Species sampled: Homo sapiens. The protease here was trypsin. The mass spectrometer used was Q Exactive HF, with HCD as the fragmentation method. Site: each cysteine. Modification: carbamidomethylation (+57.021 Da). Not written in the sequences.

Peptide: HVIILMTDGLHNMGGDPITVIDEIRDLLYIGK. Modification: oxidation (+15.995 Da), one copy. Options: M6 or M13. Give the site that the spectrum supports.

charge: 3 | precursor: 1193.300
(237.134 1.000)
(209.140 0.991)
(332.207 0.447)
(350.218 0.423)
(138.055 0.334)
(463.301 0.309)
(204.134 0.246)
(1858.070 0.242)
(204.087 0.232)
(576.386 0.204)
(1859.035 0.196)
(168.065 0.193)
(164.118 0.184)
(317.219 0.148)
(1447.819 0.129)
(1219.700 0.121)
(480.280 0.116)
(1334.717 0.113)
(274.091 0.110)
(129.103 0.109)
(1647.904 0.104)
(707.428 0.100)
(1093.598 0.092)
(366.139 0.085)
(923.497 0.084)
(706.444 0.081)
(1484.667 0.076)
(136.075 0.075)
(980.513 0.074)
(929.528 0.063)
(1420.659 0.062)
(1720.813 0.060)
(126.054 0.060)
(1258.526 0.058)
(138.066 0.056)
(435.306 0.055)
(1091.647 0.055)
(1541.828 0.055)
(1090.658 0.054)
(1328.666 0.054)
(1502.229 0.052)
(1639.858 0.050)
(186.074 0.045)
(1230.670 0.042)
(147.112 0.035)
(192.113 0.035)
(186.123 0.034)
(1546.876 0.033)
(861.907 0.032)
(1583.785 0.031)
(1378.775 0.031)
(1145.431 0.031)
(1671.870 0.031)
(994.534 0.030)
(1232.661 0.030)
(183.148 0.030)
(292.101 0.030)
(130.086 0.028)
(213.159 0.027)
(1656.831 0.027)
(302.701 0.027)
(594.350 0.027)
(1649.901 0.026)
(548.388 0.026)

The peptide is HVIILMTDGLHNM(+15.99)GGDPITVIDEIRDLLYIGK, with the modification on M13. Ion(s) b6 at 707.428, b8 at 923.497 and b10 at 1093.598: match for M13, no match for M6.

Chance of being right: 0.99
Interpreted peaks:
m/z 129.10: y1-H2O
m/z 130.09: y1-NH3
m/z 136.08: imm Y
m/z 147.11: y1
m/z 186.12: y2-H2O
m/z 204.13: y2
m/z 209.14: a2
m/z 213.16: internal VI
m/z 237.13: b2
m/z 317.22: y3
m/z 332.21: b3-H2O
m/z 350.22: b3
m/z 435.31: a4
m/z 463.30: b4
m/z 480.28: y4
m/z 548.39: a5
m/z 576.39: b5
m/z 706.44: y6
m/z 707.43: b6
m/z 923.50: b8
m/z 929.53: y16 2+
m/z 980.51: b9
m/z 1090.66: y9
m/z 1093.60: b10
m/z 1219.70: y10
m/z 1230.67: b11
m/z 1334.72: y11
m/z 1447.82: y12
m/z 1546.88: y13
m/z 1647.90: y14
m/z 1720.81: b16
m/z 1858.07: y16